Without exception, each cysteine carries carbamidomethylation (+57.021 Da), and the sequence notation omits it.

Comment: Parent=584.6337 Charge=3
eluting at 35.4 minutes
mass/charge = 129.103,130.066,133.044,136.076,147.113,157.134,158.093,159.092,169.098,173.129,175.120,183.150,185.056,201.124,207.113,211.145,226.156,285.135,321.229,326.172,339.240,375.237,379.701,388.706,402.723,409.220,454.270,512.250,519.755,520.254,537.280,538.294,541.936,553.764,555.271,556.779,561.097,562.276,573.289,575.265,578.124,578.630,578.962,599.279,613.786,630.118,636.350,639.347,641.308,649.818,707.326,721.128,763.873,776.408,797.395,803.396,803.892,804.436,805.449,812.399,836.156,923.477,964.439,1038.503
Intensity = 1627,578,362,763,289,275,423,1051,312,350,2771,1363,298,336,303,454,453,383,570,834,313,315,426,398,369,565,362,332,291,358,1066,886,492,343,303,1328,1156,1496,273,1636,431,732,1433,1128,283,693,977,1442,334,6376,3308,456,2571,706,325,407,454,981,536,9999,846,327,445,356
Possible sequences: unidentified

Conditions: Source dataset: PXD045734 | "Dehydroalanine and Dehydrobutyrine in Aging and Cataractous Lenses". This sample is of Homo sapiens origin. Sample details: material: lens fiber cells; extract: urea-insoluble fraction. For digestion, trypsin was used. MS instrument: Q Exactive | fragmentation: HCD.